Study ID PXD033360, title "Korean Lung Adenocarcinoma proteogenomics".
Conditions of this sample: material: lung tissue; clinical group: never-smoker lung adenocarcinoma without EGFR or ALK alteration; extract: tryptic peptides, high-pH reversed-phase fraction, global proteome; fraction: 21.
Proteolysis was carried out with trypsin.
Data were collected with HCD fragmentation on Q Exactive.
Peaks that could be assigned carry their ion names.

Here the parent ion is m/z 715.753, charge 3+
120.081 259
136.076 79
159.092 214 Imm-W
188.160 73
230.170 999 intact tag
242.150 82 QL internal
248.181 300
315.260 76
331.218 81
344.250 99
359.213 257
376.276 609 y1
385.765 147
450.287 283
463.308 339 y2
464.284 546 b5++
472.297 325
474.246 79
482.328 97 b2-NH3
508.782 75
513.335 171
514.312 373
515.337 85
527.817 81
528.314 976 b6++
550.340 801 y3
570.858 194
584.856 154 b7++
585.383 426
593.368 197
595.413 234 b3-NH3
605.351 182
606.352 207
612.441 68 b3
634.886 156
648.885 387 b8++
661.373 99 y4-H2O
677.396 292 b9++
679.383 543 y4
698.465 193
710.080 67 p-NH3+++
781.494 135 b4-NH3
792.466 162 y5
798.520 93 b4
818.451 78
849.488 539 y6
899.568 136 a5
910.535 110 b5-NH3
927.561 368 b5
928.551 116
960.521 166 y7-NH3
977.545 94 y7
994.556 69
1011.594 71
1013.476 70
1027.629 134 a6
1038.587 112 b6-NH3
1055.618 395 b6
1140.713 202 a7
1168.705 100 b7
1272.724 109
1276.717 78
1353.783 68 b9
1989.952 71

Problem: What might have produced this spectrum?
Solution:
1) (+229.16)-RLLWEQLQGLESSK(+229.16) (0.99)

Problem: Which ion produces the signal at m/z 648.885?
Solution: m/z 648.885 = b8++; the first 8 residues (RLLWEQLQ), charge 2+.

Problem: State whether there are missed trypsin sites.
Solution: Yes: after R1 (1 in all).

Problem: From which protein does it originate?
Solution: GRIP1-associated protein 1 (GRIPAP1, Q4V328), residues 204 to 217.